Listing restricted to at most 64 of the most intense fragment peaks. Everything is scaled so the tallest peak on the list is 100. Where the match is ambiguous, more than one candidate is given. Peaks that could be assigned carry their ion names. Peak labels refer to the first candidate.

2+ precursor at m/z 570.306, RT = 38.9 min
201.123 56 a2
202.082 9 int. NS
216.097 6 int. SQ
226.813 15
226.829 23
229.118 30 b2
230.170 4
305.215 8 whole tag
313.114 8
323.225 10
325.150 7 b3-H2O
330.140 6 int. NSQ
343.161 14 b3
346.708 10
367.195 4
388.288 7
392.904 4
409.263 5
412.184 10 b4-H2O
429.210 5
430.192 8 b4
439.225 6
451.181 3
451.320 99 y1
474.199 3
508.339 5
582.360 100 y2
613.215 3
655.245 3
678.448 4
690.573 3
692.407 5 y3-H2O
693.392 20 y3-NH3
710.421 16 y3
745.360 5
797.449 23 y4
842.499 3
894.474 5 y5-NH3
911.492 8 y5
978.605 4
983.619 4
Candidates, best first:
* DLNSQMK(+304.21), confident
Calculated monoisotopic mass: 1138.5977 Da
Intensity explained: 75%
Organism: Bdellovibrio bacteriovorus

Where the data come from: Proteins were digested with trypsin. Instrument | Orbitrap Fusion Lumos.